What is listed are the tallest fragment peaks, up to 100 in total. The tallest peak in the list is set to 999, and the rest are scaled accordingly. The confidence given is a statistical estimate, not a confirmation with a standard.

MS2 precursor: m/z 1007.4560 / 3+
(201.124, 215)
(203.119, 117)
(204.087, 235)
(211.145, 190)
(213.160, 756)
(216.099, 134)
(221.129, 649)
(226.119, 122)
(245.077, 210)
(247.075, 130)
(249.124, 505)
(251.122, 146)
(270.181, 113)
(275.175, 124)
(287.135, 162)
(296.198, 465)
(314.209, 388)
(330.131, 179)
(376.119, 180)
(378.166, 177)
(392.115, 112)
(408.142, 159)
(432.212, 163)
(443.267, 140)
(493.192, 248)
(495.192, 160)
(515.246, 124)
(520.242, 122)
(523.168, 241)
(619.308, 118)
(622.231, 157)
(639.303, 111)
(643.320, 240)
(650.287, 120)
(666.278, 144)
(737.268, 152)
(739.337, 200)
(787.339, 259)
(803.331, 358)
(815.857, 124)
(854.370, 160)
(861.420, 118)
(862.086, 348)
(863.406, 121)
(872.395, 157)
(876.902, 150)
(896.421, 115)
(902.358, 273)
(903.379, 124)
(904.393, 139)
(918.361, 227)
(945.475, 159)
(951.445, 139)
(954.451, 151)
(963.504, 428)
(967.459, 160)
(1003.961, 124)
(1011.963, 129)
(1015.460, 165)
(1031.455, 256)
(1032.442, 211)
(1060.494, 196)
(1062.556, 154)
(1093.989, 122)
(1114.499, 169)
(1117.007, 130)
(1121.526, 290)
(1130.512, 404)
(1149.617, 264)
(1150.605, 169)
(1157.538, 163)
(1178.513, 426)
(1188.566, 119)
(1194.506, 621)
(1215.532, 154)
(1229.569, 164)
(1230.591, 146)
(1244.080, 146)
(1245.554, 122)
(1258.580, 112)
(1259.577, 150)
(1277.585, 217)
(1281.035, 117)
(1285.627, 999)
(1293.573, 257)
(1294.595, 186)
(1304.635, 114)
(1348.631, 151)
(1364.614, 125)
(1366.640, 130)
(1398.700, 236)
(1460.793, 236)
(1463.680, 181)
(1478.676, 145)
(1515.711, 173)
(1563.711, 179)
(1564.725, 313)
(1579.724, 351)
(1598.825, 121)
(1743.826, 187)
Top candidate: LVTFM(+15.99)DEYDVDITNAVYLDHDEMQK
Probability correct: 95%
Alternatives: LVTFMDEYDVDITNAVYLDHDEM(+15.99)QK (prob. 5%)
The site of the modification is ambiguous.
Mods: oxidation on M5
Monoisotopic mass: 3019.3467 Da
Matched intensity: 22%
Bonds covered: 12 of 24
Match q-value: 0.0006
Species: Galleria mellonella
Order not shown by the fragments: L1-V2, F4-Y8, D9-V10, D11-I12, T13-N14, Y17-L18, D21-M23, Q24-K25
Peak identities (best match):
275.175	y2
650.287	y5
787.339	y6
902.358	y7
1178.513	y9
1277.585	y10
639.303	y10^2
1348.631	y11
1563.711	y13
896.421	y15^2
213.160	b2
314.209	b3
1015.460	b8
1259.577	y10-18
296.198	b3-18
443.267	b4-18
951.445	b8-64
1364.614	b23-18^2
1564.725	y13+i

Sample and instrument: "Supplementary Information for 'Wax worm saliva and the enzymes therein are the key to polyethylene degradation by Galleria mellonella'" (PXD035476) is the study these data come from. This sample is of Galleria mellonella origin. Conditions of this sample: material: saliva; time: larva; medium: beeswax. Enzyme used for proteolysis: trypsin. Acquired on Q Exactive HF.